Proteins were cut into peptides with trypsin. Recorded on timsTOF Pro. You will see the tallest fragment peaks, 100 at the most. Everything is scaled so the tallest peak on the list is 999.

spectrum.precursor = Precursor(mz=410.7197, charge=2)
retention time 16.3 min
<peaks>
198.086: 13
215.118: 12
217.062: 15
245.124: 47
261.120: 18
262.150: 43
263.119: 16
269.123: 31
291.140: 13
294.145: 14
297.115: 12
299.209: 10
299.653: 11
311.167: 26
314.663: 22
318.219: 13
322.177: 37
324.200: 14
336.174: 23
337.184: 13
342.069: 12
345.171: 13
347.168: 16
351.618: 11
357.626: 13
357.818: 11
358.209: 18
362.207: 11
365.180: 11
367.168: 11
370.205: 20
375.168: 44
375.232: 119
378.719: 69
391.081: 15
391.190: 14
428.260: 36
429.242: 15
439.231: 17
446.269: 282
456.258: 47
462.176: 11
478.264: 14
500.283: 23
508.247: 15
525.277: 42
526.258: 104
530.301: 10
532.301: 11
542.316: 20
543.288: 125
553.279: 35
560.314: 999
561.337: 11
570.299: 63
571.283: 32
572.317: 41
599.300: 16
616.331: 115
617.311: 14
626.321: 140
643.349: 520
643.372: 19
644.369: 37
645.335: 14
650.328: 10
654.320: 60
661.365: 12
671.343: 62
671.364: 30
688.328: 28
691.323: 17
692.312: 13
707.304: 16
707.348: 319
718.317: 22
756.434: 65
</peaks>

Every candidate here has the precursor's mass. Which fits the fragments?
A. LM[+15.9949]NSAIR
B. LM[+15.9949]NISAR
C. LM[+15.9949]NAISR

C, that is, LM[+15.9949]NAISR. b and y ions matched to peaks: 4 for A, 4 for B and 6 for C.

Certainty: very strong
Interpreted peaks:
mz,ion
262.150,y2
375.232,y3
446.269,y4
560.314,y5
707.348,y6
375.168,b3
245.124,y2-NH3
358.209,y3-NH3
428.260,y4-H2O
429.242,y4-NH3
543.288,y5-NH3
643.349,y6-CH4SO
345.171,y6-H2O++
311.167,b3-CH4SO
347.168,a3
378.719,precursor-CH4SO++